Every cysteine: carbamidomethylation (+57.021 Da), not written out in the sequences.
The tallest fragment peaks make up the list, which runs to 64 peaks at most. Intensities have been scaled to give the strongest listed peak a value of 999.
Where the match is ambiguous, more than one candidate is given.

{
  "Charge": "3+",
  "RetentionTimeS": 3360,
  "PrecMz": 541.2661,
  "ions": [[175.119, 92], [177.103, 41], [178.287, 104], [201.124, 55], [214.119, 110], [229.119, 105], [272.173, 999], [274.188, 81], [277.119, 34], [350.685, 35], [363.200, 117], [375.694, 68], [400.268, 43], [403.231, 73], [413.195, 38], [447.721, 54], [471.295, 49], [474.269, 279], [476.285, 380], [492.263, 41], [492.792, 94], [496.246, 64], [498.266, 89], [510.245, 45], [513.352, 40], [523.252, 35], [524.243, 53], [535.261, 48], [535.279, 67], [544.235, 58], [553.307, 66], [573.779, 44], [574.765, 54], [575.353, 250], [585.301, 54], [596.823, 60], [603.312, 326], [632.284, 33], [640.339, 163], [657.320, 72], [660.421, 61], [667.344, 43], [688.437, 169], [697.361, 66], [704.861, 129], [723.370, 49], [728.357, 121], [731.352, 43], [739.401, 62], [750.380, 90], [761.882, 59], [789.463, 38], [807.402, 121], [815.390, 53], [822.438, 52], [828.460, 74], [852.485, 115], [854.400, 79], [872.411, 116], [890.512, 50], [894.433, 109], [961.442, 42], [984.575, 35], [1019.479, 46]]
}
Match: FHQMLASGFEAEVR (very high)
Precursor mass error: +2.8 ppm; Share of listed intensity explained: 33%; Bond coverage: 11 of 13; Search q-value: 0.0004; Source protein: tRNA dimethylallyltransferase (miaA, Q8XDN3); Location: 218-231; Residues whose order the peaks leave open: F1-Q3
Fragment annotation:
y1 175.119
y2 274.188
y3 403.231
y4 474.269
y5 603.312
y6 750.380
y6++ 375.694
y7 807.402
y8 894.433
y8++ 447.721
b3 413.195
b4 544.235
b5 657.320
b6 728.357
b7 815.390
b8 872.411
b9 1019.479
b9++ 510.245
b10++ 574.765
y5-H2O 585.301
b8-H2O 854.400
precursor-H2O+++ 535.261

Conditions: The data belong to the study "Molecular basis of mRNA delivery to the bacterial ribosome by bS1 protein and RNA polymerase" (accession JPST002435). organism=Escherichia coli. Experimental condition: fraction: peptide SEC fraction 11. Digestion was done with trypsin. The fragmentation method was HCD, and the measurements were made on Orbitrap Fusion Lumos.